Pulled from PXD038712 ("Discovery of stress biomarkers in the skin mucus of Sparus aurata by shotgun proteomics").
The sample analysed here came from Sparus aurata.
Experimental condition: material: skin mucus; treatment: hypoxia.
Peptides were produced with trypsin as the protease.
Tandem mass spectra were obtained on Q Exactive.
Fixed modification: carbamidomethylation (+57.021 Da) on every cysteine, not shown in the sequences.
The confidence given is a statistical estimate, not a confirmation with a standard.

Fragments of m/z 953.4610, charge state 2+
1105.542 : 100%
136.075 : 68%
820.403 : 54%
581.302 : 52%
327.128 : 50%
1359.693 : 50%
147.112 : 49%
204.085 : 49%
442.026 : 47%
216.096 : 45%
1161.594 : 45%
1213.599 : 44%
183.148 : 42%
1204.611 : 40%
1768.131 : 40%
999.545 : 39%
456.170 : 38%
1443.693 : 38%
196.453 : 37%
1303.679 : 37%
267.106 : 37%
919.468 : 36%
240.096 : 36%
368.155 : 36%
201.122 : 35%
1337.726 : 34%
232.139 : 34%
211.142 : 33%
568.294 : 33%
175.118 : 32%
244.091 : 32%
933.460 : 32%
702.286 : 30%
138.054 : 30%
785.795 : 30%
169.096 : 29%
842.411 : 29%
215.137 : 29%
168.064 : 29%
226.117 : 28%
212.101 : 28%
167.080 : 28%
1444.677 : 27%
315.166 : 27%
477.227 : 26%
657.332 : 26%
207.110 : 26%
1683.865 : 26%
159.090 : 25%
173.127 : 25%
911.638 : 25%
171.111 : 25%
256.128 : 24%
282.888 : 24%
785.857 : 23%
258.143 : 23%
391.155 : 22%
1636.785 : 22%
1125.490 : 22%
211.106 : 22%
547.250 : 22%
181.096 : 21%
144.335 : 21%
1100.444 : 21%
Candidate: ESQEEVVWVTLEDSQK
Assignment confidence: 90%
Alternatives: n/a
Elemental formula: C82H128N20O32; Mass error: +3.7 ppm; Explained intensity: 23%; Bond coverage: 7 of 15; Protein match: Acylamino-acid-releasing enzyme (apeh, A0A671UZN5); Position in protein: 462-477; Taxon: Sparus aurata; Neutral mass: 1904.907 Da; Stretches of unproven order: E1-E5, T10-E12, D13-Q15
Peak labels: {"147.112": "y(1)", "159.090": "imm(W)", "258.143": "y(2)-17", "327.128": "b(3)-18", "456.170": "b(4)-18", "477.227": "y(4)", "702.286": "b(6)", "820.403": "y(7)", "919.468": "y(8)", "1105.542": "y(9)", "1204.611": "y(10)", "1303.679": "y(11)"}